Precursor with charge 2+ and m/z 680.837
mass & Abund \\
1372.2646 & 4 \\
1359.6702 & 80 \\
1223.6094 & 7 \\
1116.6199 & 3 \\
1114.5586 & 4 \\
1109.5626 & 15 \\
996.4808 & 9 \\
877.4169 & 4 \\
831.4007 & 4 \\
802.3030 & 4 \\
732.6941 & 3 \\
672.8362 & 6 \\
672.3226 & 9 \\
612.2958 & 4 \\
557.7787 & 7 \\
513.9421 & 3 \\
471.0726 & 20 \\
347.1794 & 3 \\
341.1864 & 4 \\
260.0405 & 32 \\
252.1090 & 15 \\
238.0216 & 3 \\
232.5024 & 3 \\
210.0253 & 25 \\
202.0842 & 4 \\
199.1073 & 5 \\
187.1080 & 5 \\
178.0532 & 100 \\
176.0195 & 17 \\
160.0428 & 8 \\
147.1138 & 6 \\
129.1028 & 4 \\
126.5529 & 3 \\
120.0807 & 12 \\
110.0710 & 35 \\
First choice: HNLSLNEC(+57.02)FVK, probability 0.75 or HNLTLNDC(+57.02)FVK, probability 0.10
Different peptides fit this precursor.
Observed mass: 1359.659 Da
Ions assigned for the leading candidate: 110.0710 (H immonium), 120.0807 (F immonium), 129.1028 (y1-H2O), 147.1138 (y1), 252.1090 (b2), 347.1794 (b3-H2O), 672.3226 (prec-NH3²⁺), 996.4808 (y8), 1109.5626 (y9), 1223.6094 (y10)

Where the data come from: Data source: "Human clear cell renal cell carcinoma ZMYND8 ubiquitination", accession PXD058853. Species of origin: Homo sapiens. Recorded for this sample: strain: HEK293T; material: cell lysate immunoprecipitate; genotype: overexpression of tagged ZMYND8, ubiquitin and SPOP. The protease here was trypsin. Instrument | LTQ Orbitrap Elite. Where isotope peaks gave a fragment's charge, it was converted to its singly charged m/z.